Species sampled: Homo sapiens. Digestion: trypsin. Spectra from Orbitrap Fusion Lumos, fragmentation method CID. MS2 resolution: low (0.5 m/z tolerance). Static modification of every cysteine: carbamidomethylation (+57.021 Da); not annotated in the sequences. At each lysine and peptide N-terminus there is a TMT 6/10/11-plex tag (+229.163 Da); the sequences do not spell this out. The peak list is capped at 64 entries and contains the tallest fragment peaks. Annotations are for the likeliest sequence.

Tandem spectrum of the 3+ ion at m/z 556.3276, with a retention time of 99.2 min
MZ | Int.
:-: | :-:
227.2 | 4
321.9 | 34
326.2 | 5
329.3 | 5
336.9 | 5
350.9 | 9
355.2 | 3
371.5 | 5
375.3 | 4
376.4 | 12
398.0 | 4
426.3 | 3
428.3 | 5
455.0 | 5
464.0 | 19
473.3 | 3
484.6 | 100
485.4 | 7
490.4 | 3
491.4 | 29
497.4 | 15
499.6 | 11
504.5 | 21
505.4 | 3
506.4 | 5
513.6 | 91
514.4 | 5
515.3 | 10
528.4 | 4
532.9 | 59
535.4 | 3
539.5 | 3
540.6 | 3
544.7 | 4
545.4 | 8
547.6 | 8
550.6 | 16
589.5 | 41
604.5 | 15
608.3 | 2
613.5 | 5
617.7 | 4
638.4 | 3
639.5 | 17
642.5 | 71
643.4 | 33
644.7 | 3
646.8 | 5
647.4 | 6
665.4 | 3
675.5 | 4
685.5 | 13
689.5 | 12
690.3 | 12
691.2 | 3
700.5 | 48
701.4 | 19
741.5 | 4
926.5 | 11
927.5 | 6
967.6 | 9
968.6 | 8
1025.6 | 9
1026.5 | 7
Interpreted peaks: y6²⁺ (321.9); b1 (329.3); b5²⁺ (350.9); y7²⁺ (371.5); y3 (375.3); b2 (428.3); b7²⁺ (464.0); y9²⁺ (484.6); b8-H2O²⁺ (504.5); b8²⁺ (513.6); y5 (545.4); precursor-H2O³⁺ (550.6); b4 (613.5); y6 (642.5); y6 13C (643.4); b5 (700.5); b5 13C (701.4); y7 (741.5); b7 (926.5); b7 13C (927.5); y9 (967.6); b8 (1025.6); b8 13C (1026.5)
ID: VVQGSPEVPGITVR
Match probability: 0.99
Chemical formula: C71[13C]4H128N19[15N]O22
Intensity explained: 60%
Bonds covered: 8 of 13